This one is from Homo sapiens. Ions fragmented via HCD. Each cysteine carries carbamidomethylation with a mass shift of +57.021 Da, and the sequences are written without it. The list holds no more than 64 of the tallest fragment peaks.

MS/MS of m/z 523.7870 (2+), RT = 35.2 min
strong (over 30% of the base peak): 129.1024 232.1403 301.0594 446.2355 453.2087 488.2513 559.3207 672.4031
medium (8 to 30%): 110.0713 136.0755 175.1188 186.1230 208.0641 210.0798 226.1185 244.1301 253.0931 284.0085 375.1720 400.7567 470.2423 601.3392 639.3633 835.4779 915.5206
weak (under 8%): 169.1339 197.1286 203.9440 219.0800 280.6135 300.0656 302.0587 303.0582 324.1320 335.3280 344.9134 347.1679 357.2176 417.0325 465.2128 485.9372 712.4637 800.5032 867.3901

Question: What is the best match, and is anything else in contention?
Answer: MDKLIVDGR (prob. 99%)

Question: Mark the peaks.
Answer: {"y1": 175.1188, "y2": 232.1403, "y3": 347.1679, "y4": 446.2355, "y5": 559.3207, "y6": 672.4031, "y7": 800.5032, "y7^2": 400.7567, "y8": 915.5206, "b3": 375.1720, "b4": 488.2513, "b5": 601.3392, "b4-18": 470.2423, "a2": 219.0800, "int DK": 244.1301}

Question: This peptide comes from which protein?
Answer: T-complex protein 1 subunit eta (CCT7, Q99832), residues 45 to 53.

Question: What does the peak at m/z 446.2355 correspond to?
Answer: The ion y4 gives the peak at m/z 446.2355; it corresponds to the last 4 residues (VDGR), charge 1+.